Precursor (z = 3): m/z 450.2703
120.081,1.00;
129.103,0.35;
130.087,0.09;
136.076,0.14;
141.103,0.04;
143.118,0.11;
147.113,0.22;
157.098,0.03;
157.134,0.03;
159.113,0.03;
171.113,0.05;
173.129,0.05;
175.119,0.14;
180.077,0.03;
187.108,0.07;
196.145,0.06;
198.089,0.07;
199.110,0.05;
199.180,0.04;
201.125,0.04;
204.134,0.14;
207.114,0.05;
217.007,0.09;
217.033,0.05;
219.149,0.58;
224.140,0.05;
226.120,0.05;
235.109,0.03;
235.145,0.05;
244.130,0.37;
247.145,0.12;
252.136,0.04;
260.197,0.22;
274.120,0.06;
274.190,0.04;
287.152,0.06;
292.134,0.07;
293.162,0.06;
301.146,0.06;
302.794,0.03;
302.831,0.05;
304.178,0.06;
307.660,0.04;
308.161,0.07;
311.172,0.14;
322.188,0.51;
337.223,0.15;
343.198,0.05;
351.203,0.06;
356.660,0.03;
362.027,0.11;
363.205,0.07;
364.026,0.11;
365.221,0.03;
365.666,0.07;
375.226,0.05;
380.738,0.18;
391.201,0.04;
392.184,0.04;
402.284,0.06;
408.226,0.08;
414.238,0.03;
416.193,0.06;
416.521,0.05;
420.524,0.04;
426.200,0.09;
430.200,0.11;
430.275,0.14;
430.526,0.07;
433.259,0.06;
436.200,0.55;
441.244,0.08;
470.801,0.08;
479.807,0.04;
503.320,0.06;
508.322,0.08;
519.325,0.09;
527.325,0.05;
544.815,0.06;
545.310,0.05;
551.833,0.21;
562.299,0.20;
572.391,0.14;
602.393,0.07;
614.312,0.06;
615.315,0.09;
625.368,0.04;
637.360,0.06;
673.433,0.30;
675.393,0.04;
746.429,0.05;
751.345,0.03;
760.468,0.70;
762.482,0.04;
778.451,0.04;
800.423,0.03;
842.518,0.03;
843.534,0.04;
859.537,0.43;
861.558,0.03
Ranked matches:
#1 VFSGVVSTGLKVR, probability 0.99
Mods: none; Error: +1.2 ppm; Intensity explained: 51%; Source protein: Elongation factor 2 (Eef2, P58252); Location: 416-428; Taxon: Mus musculus; Order not shown by the fragments: G9-L10
Peak labels:
imm F 120.081
y7 760.468
a2 219.149
y8 859.537
internal SGV 244.130
internal GV-CO 129.103
y6 673.433
y11++ 551.833
y7++ 380.738
y6++ 337.223
y8++ 430.275
y5 572.391
y1 175.119
b2 247.145
internal GL-CO 143.118
y10++ 508.322
y9-H2O++ 470.801
a4 363.205
internal VS 187.108
y3 402.284
internal SGV-H2O 226.120
internal GL 171.113
internal FS-CO 207.114
internal SGVV 343.198
y9++ 479.807
y12++ 625.368
b4 391.201
y2 274.190
y8-NH3 842.518
internal VS-CO 159.113
internal FS 235.109
internal GV 157.098

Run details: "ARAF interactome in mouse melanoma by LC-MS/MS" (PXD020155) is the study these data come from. Organism(s): Mus musculus. Sample conditions: strain: NRAS-mutated mouse melanoma cells; material: cultured melanoma cells; medium: HAM F-12 with 10% fetal bovine serum; extract: anti-ARAF immunoprecipitation, on-bead tryptic digest. Protease for the digest: trypsin. Data were collected with HCD fragmentation on Q Exactive HF-X.